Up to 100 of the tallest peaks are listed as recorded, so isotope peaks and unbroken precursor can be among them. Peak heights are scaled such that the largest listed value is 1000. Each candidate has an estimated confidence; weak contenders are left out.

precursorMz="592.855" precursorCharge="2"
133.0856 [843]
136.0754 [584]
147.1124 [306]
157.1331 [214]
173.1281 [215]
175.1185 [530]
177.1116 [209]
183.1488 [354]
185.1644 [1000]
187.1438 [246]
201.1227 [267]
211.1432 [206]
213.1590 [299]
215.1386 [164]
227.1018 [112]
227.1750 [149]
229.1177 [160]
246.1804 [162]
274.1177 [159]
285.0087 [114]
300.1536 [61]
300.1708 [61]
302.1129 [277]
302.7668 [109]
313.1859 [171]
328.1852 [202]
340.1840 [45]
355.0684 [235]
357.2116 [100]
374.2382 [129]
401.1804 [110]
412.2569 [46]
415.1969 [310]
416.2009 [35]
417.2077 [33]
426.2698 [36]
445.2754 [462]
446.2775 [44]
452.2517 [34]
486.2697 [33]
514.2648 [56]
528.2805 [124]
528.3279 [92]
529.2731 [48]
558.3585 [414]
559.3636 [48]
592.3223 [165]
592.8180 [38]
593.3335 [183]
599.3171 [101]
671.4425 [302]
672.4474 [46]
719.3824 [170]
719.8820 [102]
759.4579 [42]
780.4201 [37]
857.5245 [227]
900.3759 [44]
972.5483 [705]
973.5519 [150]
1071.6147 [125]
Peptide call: IVDWLIAQVK
ID confidence: 99%
Calculated mass: 1183.6965 Da; Measured neutral mass: 1183.695 Da; Stretches of unproven order: none
Peak identities: 147.1124 (y_1); 185.1644 (a_2); 213.1590 (b_2); 227.1750 (internal LI); 246.1804 (y_2); 274.1177 (internal DW-CO); 300.1708 (internal WL); 302.1129 (internal DW); 313.1859 (internal IAQ); 328.1852 (b_3); 357.2116 (y_3-NH3); 374.2382 (y_3); 401.1804 (internal VDW); 412.2569 (internal IAQV); 415.1969 (internal DWL); 416.2009 (internal DWL iso1); 426.2698 (internal LIAQ); 445.2754 (y_4); 446.2775 (y_4 iso1); 486.2697 (a_4); 514.2648 (b_4); 528.2805 (internal DWLI); 558.3585 (y_5); 559.3636 (y_5 iso1); 671.4425 (y_6); 672.4474 (y_6 iso1); 857.5245 (y_7); 972.5483 (y_8); 973.5519 (y_8 iso1); 1071.6147 (y_9)

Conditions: Proteins were proteolysed with trypsin. Data were collected on Q Exactive.